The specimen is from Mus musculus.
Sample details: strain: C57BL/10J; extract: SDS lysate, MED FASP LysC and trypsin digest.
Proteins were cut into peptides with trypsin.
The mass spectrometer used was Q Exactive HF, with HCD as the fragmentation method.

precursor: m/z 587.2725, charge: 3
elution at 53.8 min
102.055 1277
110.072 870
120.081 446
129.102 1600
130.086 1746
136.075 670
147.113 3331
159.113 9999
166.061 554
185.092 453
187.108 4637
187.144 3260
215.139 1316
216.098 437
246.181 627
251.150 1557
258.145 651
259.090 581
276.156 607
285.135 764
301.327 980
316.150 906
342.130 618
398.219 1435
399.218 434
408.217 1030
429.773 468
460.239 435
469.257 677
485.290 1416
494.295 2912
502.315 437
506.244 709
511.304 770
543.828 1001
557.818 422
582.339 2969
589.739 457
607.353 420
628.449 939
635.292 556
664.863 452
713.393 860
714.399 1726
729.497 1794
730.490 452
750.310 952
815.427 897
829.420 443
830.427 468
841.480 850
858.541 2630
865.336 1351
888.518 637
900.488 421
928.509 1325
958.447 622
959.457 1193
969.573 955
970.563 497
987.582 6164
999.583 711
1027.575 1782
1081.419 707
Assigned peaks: y1 147.11; y2 276.16; y4 506.24; y5 635.29; y6 750.31; y7 865.34; y9 1081.42; y10^2 589.74; b2 251.15; b3 398.22; b4 511.30; b5 582.34; y1-H2O 129.10; y1-NH3 130.09; y2-H2O 258.15; int. HFLA 469.26; immonium E 102.06; immonium H 110.07; immonium F 120.08
What it could be:
#1 LHFLAPSEDDETEEK, probability 99%
Elemental formula: C76H114N18O30
Theoretical neutral mass: 1758.7948 Da
Matched intensity: 27%
Backbone bonds with an ion: 11 of 14
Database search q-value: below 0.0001
Protein: Prolyl 3-hydroxylase OGFOD1 (Ogfod1, Q3U0K8)
Location: 365-379
Protein's organism: Mus musculus
Order not shown by the fragments: L1-H2, S7-E8, T12-E13
Probable second peptide in the scan: SVEETLRLVK [z=2] - b2 187.11; y2 246.18; b3 316.15; y5 628.45; y6 729.50; b7 815.43; y7 858.54; b8 928.51; y8 987.58; b9 1027.58